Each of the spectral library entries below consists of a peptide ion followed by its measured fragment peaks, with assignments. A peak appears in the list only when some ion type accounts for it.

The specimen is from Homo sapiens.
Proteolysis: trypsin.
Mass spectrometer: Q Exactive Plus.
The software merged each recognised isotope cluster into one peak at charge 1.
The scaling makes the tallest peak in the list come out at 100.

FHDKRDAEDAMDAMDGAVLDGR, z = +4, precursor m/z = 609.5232
102.055 | 8 "Imm-E"; 104.053 | 19 "Imm-M"; 120.081 | 9 "Imm-F"; 175.119 | 12 "y1"; 232.140 | 25 "y2"
285.135 | 8 "b2"; 347.166 | 20 "y3"; 460.251 | 50 "y4"; 559.320 | 38 "y5"; 593.260 | 6 "b10²⁺"
630.350 | 11 "y6"; 687.376 | 16 "y7"; 716.302 | 28 "b12²⁺"; 802.398 | 20 "y8"; 817.328 | 9 "b14²⁺"
929.864 | 3 "b17-H2O²⁺"; 930.381 | 4 "b17-NH3²⁺"; 938.868 | 4 "b17²⁺"; 1502.630 | 100 "b13"; 1805.709 | 42 "b16"
Probability: 0.99

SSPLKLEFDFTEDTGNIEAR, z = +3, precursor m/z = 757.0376
102.055 | 12 "Imm-E"; 120.081 | 87 "Imm-F"; 147.076 | 11 "a2"; 175.071 | 10 "b2"; 175.119 | 26 "y1"
246.157 | 30 "y2"; 339.238 | 6 "int PLK"; 375.198 | 26 "y3"; 602.322 | 10 "y5"; 659.347 | 100 "y6"
760.391 | 46 "y7"; 875.421 | 94 "y8"; 986.462 | 7 "y9-H2O"; 1004.458 | 31 "y9"; 1017.515 | 37 "b9"
1048.027 | 7 "y18²⁺"; 1087.504 | 7 "y10-H2O"; 1105.496 | 10 "y10"; 1164.588 | 7 "b10"
Probability: 0.99

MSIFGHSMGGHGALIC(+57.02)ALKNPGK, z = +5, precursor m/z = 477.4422
104.053 | 25 "Imm-M"; 110.072 | 7 "Imm-H"; 120.081 | 12 "Imm-F"; 129.102 | 9 "y1-H2O"; 130.086 | 3 "y1-NH3"
133.043 | 3 "Imm-C(cam)"; 147.113 | 5 "y1"; 173.128 | 30 "int SI-CO"; 191.084 | 7 "a2"; 195.088 | 3 "int GH"
199.180 | 12 "int LI-CO"; 201.123 | 7 "int SI"; 219.080 | 4 "b2"; 227.175 | 7 "int LI"; 301.187 | 6 "y3"
342.156 | 2 "int FGH"; 415.229 | 4 "y4"; 543.327 | 5 "y5"; 656.409 | 4 "y6"; 727.445 | 5 "y7"
887.477 | 9 "y8"; 952.982 | 3 "y19²⁺"; 1000.553 | 5 "y9"; 1117.572 | 5 "y22-H2O²⁺"; 1241.701 | 10 "y12"
1378.752 | 3 "y13"; 1492.799 | 4 "y15"; 1623.846 | 4 "y16"; 1710.876 | 17 "y17"; 1847.935 | 19 "y18"
1886.938 | 4 "y19-H2O"; 1904.955 | 19 "y19"; 2035.003 | 5 "y20-NH3"; 2052.024 | 100 "y20"; 2165.107 | 21 "y21"
2252.139 | 44 "y22"
Probability: 0.99